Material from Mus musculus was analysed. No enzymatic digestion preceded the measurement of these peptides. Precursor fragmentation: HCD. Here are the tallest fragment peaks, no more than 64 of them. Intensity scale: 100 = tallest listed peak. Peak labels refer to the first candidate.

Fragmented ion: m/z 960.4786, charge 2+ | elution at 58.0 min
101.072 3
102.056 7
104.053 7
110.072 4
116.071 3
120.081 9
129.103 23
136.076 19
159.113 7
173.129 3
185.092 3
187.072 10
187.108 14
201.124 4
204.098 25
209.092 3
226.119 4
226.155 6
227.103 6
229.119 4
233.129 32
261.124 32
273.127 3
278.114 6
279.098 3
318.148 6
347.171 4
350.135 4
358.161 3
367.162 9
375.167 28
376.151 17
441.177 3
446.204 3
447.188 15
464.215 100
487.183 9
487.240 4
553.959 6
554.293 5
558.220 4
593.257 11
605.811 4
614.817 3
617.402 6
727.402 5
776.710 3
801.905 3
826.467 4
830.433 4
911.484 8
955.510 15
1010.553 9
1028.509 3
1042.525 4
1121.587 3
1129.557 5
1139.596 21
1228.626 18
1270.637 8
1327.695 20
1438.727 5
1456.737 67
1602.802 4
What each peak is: 204.098 -> y2 +NA, 367.162 -> y3 +Y, 464.215 -> y4 +P, 593.257 -> y5 +E, 1602.802 -> y15, 801.905 -> y15^2+, 187.108 -> b2 +SV, 318.148 -> b3 +M, 1028.509 -> b10, 1129.557 -> b11 +T, 1228.626 -> b12 +V, 614.817 -> b12^2+, 1327.695 -> b13 +V, 1456.737 -> b14 +E, 187.072 -> y2-NH3, 350.135 -> y3-NH3, 446.204 -> y4-H2O, 447.188 -> y4-NH3, 605.811 -> b12-H2O^2+, 1438.727 -> b14-H2O, 159.113 -> a2, 173.129 -> int TV-CO, 185.092 -> int PS, 201.124 -> int TV, 209.092 -> int EP-H2O, 226.155 -> int PK, 227.103 -> int EP, 229.119 -> int VE, 233.129 -> int PY-CO, 261.124 -> int PY, 278.114 -> int YN, 375.167 -> int PYN, 102.056 -> Imm-E, 104.053 -> Imm-M, 136.076 -> Imm-Y
Suggested sequence: SVMPSPKVSDTVVEPYNA
ID confidence: confident
Mods: none
Calculated mass: 1918.9346 Da
Matched intensity: 72%
Bonds covered: 9 of 17
Residues the ladder does not order: S1-V2, P4-D10, N17-A18